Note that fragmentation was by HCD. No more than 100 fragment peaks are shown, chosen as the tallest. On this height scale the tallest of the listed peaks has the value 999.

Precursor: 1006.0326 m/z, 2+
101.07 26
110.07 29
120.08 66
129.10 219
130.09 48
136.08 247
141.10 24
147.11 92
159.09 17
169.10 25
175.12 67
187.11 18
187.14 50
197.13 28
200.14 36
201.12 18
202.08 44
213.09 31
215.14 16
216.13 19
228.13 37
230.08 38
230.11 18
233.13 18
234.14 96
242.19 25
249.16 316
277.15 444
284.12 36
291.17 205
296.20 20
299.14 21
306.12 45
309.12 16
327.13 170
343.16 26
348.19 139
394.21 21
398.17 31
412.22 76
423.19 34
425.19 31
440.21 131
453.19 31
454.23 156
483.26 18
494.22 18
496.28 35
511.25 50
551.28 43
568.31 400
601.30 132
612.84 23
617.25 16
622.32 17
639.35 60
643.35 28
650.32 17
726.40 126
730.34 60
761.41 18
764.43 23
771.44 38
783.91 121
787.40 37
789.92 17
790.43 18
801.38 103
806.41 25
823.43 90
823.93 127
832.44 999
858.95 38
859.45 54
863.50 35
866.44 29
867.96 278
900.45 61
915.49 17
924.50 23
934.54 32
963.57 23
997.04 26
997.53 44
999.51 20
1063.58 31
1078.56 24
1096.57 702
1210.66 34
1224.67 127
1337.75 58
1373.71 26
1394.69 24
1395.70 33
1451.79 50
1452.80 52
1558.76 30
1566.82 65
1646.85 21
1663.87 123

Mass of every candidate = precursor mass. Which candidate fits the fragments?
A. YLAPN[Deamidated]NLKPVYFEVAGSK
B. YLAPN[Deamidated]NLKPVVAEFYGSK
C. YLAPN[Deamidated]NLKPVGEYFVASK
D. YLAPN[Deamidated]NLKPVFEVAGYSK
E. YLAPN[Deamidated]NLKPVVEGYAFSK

Answer: B

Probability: 0.95
Annotation: y1 147.11 | y2 234.14 | y3 291.17 | y4 454.23 | y5 601.30 | y6 730.34 | y7 801.38 | y8 900.45 | y9 999.51 | y10 1096.57 | y11 1224.67 | y11++ 612.84 | y12 1337.75 | y13 1451.79 | y13++ 726.40 | y14 1566.82 | y14++ 783.91 | y15 1663.87 | y15++ 832.44 | y16++ 867.96 | y17++ 924.50 | b2 277.15 | b3 348.19 | b7 787.40 | b8 915.49 | y1-H2O 129.10 | y1-NH3 130.09 | y2-H2O 216.13 | y10-H2O 1078.56 | y15-NH3 1646.85 | y15-H2O++ 823.43 | y15-NH3++ 823.93 | y16-H2O++ 858.95 | a2 249.16 | internal-AP-CO 141.10 | internal-AP 169.10 | internal-PV 197.13 | internal-NL-CO 200.14 | internal-N[Deamidated]N-CO 202.08 | internal-PN[Deamidated] 213.09 | internal-NL 228.13 | internal-N[Deamidated]N 230.08 | internal-LK 242.19 | internal-APN[Deamidated] 284.12 | internal-PVV 296.20 | internal-PN[Deamidated]N 327.13 | internal-N[Deamidated]NL 343.16 | internal-APN[Deamidated]N 398.17 | internal-PN[Deamidated]NL 440.21 | internal-PVVAE 496.28 | internal-PN[Deamidated]NLK 568.31 | internal-PVVAEF 643.35 | imm. F 120.08 | imm. Y 136.08 | y16-H2O++ isotope 859.45 | y13 isotope 1452.80